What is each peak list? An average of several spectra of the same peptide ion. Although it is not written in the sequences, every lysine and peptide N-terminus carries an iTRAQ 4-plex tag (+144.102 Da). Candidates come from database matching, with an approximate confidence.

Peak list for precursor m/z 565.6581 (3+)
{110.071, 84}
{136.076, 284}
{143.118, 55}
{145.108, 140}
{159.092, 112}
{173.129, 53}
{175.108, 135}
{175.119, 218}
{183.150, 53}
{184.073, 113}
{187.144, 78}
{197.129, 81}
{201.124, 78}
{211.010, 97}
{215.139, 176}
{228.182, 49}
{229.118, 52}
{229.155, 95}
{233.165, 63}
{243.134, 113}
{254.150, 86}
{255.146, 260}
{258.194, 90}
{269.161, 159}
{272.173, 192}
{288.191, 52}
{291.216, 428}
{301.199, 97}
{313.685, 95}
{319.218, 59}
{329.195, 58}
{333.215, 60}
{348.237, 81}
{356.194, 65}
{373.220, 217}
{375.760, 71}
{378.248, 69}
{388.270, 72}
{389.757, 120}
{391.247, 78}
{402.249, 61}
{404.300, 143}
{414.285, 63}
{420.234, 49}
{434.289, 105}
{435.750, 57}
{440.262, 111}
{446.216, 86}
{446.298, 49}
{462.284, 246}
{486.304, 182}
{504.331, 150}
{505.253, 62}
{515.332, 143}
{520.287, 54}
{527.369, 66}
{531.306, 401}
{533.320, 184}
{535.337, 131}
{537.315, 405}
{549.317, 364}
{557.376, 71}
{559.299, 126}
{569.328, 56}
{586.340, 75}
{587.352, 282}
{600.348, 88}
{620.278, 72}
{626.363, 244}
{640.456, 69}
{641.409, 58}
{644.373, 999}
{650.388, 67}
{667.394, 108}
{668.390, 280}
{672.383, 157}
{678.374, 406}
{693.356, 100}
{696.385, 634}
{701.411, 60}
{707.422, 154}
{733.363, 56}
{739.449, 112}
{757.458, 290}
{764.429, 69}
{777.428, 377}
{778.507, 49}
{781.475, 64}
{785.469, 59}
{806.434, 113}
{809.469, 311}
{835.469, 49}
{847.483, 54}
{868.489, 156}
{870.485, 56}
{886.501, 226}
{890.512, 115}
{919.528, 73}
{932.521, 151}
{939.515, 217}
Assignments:
175.12 y1
272.17 y2
373.22 y3
486.30 y4
587.35 y5
644.37 y6
757.46 y7
886.50 y8
258.19 b1
462.28 b3
549.32 b4
696.39 b5
809.47 b6
255.15 y2-NH3
356.19 y3-NH3
626.36 y6-H2O
313.69 y6-H2O++
739.45 y7-H2O
868.49 y8-H2O
531.31 b4-H2O
678.37 b5-H2O
434.29 a3
668.39 a5
781.48 a6
187.14 internal TI-CO
197.13 internal TI-H2O
215.14 internal TI
243.13 internal IE
145.11 cleaved tag
Peptide call: LGFSFIEIGTITPR
Certainty: 99%
Next best: nothing close
Chemical formula: C77[13C]3H127N18[15N]O21
Calculated monoisotopic mass: 1693.9525 Da
Explained intensity: 49%
Protein's organism: Plasmodium falciparum
Order not shown by the fragments: G2-F3

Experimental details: Sample organism: Plasmodium falciparum. Acquired with HCD fragmentation.